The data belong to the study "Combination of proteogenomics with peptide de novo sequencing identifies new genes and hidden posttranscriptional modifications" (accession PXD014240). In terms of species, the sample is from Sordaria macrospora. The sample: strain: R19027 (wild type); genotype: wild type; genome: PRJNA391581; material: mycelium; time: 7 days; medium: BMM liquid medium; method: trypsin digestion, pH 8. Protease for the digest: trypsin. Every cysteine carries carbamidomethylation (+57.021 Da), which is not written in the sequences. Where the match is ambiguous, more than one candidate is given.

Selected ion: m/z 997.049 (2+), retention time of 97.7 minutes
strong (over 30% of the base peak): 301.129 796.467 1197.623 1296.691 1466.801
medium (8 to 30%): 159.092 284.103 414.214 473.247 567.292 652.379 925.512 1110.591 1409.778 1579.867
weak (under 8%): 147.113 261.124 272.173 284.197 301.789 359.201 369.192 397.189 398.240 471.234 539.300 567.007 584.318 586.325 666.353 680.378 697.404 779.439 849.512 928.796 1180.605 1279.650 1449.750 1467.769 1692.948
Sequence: WNLLGIVSNAEPLINSPR - 0.99
Modifications: none
Theoretical neutral mass: 1992.0793 Da
Explained intensity: 92%
Bonds covered: 13 of 17
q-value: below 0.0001
Protein's organism: Sordaria macrospora
Precursor neutral mass: 1992.083 Da
Peak assignments:
1296.691	y12
1197.623	b11
1466.801	y14
796.467	b7
301.129	b2
414.214	b3
1110.591	y10
1579.867	y15
1409.778	y13
925.512	y8
159.092	imm(W)
473.247	y4
284.103	b2-NH3
567.292	b5-NH3
584.318	b5
697.404	b6
1692.948	y16
359.201	y3
680.378	b6-NH3
397.189	b3-NH3
1180.605	b11-NH3
272.173	y2
1279.650	y12-NH3
1449.750	y14-NH3
586.325	y5
284.197	internal-LLG
779.439	b7-NH3
398.240	internal-NLLG